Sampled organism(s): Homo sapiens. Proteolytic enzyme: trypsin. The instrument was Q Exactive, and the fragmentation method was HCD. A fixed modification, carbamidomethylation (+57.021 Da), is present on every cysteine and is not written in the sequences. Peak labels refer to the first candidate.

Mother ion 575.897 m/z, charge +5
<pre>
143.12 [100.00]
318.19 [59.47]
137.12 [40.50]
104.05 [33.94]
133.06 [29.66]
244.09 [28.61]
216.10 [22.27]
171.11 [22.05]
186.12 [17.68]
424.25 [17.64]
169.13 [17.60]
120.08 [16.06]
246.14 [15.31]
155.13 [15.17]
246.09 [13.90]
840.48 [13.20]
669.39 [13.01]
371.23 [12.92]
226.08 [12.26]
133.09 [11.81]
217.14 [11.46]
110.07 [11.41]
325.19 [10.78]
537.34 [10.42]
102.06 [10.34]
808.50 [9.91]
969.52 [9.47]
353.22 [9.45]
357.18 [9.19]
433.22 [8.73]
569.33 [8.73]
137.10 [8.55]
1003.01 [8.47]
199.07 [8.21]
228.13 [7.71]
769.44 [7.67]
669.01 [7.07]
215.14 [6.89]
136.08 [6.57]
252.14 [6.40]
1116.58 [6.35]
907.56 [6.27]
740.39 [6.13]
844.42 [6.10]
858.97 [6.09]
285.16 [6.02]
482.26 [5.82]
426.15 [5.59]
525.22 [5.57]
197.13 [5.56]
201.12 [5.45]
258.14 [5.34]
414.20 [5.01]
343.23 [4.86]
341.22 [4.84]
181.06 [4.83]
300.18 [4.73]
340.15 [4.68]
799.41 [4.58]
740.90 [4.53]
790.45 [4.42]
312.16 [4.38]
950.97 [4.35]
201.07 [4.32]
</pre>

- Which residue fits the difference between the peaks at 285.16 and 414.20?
  A residue mass of 129.04, that of glutamate (E), matches the observed gap of 129.04.

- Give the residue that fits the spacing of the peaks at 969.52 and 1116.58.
  Observed 147.06, residue mass 147.07, matched to phenylalanine (F).

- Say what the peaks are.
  [(102.06, "immonium E"), (104.05, "immonium M"), (110.07, "immonium H"), (120.08, "immonium F"), (136.08, "immonium Y"), (137.12, "y1-H2O"), (143.12, "a2"), (155.13, "y1"), (171.11, "b2"), (201.12, "int SI"), (216.10, "int NE-CO"), (226.08, "int NE-H2O"), (228.13, "int LN"), (244.09, "int NE"), (246.09, "int MN"), (252.14, "int DK(+8)"), (285.16, "b3"), (300.18, "y2-H2O"), (318.19, "y2"), (357.18, "int LNE"), (414.20, "b4"), (426.15, "int CQH"), (433.22, "y3"), (525.22, "int VCQH"), (569.33, "y4"), (669.01, "y16^3+"), (740.90, "y12^2+"), (769.44, "y6"), (790.45, "y13^2+"), (840.48, "y7"), (858.97, "y14^2+"), (969.52, "y8"), (1003.01, "y16^2+"), (1116.58, "y9")]

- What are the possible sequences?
  GLNELMNVCQHVLDK(+8)FEASIK(+8)DYK(+8) (confident)

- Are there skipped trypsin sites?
  None present.

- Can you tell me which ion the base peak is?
  m/z 143.12 is assigned as a2, that is, the first 2 residues (GL), charge 1+, minus CO.

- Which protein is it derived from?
  DNA-directed RNA polymerases I and III subunit RPAC2 (POLR1D, P0DPB6), residues 99 to 122.